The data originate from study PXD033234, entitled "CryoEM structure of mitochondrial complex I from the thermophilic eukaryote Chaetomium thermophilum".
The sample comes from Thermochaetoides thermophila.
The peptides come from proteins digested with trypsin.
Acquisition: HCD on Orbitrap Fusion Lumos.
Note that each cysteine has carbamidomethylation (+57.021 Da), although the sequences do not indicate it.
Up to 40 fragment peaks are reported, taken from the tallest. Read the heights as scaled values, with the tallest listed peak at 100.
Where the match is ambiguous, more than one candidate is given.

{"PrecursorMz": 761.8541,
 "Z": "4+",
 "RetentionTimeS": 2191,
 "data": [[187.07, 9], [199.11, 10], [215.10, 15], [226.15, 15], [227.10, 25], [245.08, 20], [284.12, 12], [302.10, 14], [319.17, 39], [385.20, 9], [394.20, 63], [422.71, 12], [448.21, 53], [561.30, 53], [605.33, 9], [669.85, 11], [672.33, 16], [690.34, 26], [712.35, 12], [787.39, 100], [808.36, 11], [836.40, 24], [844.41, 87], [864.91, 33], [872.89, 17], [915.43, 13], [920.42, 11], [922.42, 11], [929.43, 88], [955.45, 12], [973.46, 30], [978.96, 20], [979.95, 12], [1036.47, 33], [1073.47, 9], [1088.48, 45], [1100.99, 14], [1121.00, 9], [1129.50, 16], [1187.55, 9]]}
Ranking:
- LPKEEDERVLEW[+31.9898]DGEVDEGPELEGSR, 85%
Mods: dioxidation on W12
Chemical formula: C128H198N34O52
Theoretical neutral mass: 3043.3894 Da
Precursor mass error: -0.7 ppm
Bond coverage: 14 of 25
Order not fixed by the main ion series: L1-D6, E7-L10, W12-D13, G24-R26
Peak annotations:
ion	m/z
y3	319.17
y4	448.21
y5	561.30
y6	690.34
y7	787.39
y7 2+	394.20
y8	844.41
y8 2+	422.71
y9	973.46
y10	1088.48
y11	1187.55
b6	712.35
b10 2+	605.33
b11 2+	669.85
b13 2+	836.40
b14 2+	864.91
b15 2+	929.43
b16 2+	978.96
b17 2+	1036.47
b18 2+	1100.99
b19 2+	1129.50
y6-H2O	672.33
y7-H2O 2+	385.20
y9-H2O	955.45
b15-H2O 2+	920.42
GE internal	187.07
PE-CO internal	199.11
VD internal	215.10
PK internal	226.15
PE internal	227.10
ED internal	245.08
EGP internal	284.12
DGE internal	302.10